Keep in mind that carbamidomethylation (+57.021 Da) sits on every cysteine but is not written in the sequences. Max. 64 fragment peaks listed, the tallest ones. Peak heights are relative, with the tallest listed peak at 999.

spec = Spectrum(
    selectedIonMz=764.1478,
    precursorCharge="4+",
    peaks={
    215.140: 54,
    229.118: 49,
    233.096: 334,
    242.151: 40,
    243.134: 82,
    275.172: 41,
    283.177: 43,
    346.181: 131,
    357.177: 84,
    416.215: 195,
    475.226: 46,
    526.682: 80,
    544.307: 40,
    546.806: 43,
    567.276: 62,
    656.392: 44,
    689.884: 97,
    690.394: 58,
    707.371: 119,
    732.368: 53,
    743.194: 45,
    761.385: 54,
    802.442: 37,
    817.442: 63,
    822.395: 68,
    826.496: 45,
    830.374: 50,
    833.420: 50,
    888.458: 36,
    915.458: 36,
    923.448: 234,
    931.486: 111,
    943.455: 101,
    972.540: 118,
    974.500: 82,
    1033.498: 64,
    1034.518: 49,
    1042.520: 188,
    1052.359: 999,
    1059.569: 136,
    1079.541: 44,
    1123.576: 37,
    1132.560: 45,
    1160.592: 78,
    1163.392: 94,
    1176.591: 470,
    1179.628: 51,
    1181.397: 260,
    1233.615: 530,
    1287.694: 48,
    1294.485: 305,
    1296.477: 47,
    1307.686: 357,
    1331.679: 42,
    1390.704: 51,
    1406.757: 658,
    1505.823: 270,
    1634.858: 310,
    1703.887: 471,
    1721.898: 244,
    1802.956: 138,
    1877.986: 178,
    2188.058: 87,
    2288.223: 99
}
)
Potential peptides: {"RGFPVVLGHESAGVVESVGPGVTDYKPGDK": "confident"}
Mass error: +0.1 ppm
Bond coverage: 18 of 29
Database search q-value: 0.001
From protein: Alcohol dehydrogenase 8a (adh8a, Q6P0S5)
Residues: 60-89
Precursor neutral mass: 3052.562 Da
Stretches of unproven order: R1-V6, L7-G8, H9-E10, A12-G13, G21-V22, P27-G28, D29-K30
Assignments: internal VE = 229.118, internal KPG = 283.177, y4 = 416.215, y5 = 544.307, b10²⁺ = 546.806, b6 = 656.392, y6 = 707.371, y7 = 822.395, b8 = 826.496, y8 = 923.448, b28³⁺ = 931.486, y10 = 1079.541, y11 = 1176.591, b11 = 1179.628, y12 = 1233.615, b13 = 1307.686, b14 = 1406.757, b15 = 1505.823, b16 = 1634.858, b17-H2O = 1703.887, b17 = 1721.898, b18-H2O = 1802.956, b19 = 1877.986

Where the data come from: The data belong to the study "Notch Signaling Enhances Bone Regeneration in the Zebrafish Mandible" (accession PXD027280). This one is from Danio rerio. Peptides were generated by digestion with trypsin. Run on Q Exactive HF. Fragment peaks have been charge-reduced to 1+ wherever their charge could be determined.